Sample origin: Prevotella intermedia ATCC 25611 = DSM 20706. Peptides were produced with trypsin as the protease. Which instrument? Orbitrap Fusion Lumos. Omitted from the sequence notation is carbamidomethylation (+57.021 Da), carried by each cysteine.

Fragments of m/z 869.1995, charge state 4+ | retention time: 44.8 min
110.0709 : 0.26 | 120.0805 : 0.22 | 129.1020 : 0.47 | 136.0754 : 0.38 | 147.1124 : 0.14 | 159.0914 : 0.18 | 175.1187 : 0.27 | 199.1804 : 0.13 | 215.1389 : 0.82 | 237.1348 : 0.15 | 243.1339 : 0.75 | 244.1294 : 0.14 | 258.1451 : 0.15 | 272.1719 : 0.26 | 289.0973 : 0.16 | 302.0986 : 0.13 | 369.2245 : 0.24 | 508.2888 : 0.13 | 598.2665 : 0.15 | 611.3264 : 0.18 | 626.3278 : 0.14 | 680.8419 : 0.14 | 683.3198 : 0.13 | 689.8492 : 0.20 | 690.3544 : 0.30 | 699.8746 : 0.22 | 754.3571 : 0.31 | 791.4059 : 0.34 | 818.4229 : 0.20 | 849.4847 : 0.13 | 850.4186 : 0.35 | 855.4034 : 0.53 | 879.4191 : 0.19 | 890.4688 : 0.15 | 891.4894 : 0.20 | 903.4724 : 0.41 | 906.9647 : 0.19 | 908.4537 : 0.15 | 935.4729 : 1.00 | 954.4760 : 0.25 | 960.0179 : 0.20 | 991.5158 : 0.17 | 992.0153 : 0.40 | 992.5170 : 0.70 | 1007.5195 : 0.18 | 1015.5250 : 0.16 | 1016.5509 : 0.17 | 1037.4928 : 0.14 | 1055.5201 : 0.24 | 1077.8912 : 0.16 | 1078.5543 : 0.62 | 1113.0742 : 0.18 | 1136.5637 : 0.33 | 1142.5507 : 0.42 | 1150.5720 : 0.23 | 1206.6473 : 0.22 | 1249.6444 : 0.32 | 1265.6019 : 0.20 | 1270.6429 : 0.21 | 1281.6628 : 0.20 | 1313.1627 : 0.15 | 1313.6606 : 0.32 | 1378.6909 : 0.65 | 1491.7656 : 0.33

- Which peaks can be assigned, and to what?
  175.1187: y1 +R; 598.2665: y4 +EM(ox)F; 754.3571: y6 +GV; 855.4034: y7 +T; 954.4760: y8 +V; 1055.5201: y9 +T; 1142.5507: y10 +S; 1270.6429: y11 +K; 699.8746: y12^2+ +K; 850.4186: y15^2+ +GED; 906.9647: y16^2+ +L; 935.4729: y17^2+ +G; 992.0153: y18^2+ +L; 1113.0742: y20^2+ +EL; 818.4229: y22^3+ +EV; 1313.1627: y24^2+ +GD; 1077.8912: y30^3+; 243.1339: b2 +IE; 849.4847: b8; 1150.5720: b11 +GDE; 1249.6444: b12 +V; 1378.6909: b13 +E; 689.8492: b13^2+; 1491.7656: b14 +L; 690.3544: y6-64; 791.4059: y7-64; 890.4688: y8-64; 991.5158: y9-64; 1078.5543: y10-64; 1206.6473: y11-64; 903.4724: y17-64^2+; 960.0179: y18-64^2+; 680.8419: b13-18^2+; 215.1389: a2; 237.1348: HV internal; 244.1294: DK internal; 258.1451: TGV internal; 302.0986: GDE internal; 110.0709: immonium H; 120.0805: immonium F; 992.5170: y18^2+ M+1; 1313.6606: y24^2+ M+1

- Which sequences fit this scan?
  * IETGVIHVGDEVELLGLGEDKKSTVTGVEM(ox)FR (high, 99%)

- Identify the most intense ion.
  Peak m/z 935.4729 -> y17^2+: the last 17 residues (GLGEDKKSTVTGVEMFR), charge 2+.

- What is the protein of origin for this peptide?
  Elongation factor Tu (tuf, A0A2G9IHV0), residues 233 to 264.